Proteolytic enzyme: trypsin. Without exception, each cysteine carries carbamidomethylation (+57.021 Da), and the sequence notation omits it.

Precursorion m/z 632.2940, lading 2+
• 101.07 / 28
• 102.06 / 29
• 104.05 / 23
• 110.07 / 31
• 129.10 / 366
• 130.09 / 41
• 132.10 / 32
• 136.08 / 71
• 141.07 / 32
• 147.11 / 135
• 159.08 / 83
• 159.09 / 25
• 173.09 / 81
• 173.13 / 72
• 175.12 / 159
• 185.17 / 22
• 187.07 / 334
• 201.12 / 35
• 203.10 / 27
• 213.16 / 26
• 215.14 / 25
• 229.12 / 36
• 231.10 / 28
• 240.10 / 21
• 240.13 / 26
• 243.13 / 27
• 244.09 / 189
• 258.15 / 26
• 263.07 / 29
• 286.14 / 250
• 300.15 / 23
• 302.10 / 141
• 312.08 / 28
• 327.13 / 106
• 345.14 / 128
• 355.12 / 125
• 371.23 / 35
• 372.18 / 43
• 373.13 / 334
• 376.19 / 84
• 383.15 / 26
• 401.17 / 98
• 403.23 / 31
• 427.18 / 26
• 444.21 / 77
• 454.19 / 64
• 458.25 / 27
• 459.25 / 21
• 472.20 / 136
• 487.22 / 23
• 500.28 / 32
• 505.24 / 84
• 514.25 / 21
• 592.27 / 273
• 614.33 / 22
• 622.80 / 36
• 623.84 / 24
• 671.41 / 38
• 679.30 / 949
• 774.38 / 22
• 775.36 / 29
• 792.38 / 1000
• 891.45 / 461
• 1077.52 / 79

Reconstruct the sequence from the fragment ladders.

The precursor ion at m/z 632.2940 carries charge 2+, so its neutral mass is 1262.573 Da.

y-ion series, C-terminus onward, starting at 19.018 (water plus a proton):
y1 175.12: +156.10 = R
y3 376.19: +201.07 = a gap consistent with N + S
y4 505.24: +129.05 = E
y5 592.27: +87.03 = S
y6 679.30: +87.03 = S
y7 792.38: +113.08 = L/I
y8 891.45: +99.07 = V
y ion 1077.52: +186.07 = a gap consistent with W, or A + D, or E + G
The whole peptide (MH+) lies 186.06 above the last y ion, matching a gap consistent with W, or A + D, or E + G

Beginning at a proton (1.007), read the b ions from the N-terminus:
b ion 187.07: +186.06 = a gap consistent with W, or A + D, or E + G
b ion 244.09: +57.02 = G
b ion 373.13: +129.04 = E
b ion 472.20: +99.07 = V

What the steps support is [186.06 Da]GEVLSSE[201.07 Da]R; they leave the rest open. Leu and Ile weigh the same, so both are written L.

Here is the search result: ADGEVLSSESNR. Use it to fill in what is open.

186.06: AD, 186.064 by calculation
201.07: SN, 201.075 by calculation
Its calculated mass is 1262.574 Da, and the precursor gives 1262.573.

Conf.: 0.99
What each peak is: {"102.06": "imm(E)", "159.08": "a2", "173.13": "int LS-CO", "175.12": "y1", "185.17": "int VL-CO", "187.07": "b2", "201.12": "int LS", "213.16": "int VL", "229.12": "int EV", "244.09": "b3", "286.14": "int GEV", "302.10": "int DGE", "345.14": "a4", "355.12": "b4-H2O", "373.13": "b4", "376.19": "y3", "401.17": "int DGEV", "444.21": "a5", "454.19": "b5-H2O", "472.20": "b5", "487.22": "y4-H2O", "505.24": "y4", "592.27": "y5", "679.30": "y6", "774.38": "y7-H2O", "775.36": "y7-NH3", "792.38": "y7", "891.45": "y8", "1077.52": "y10"}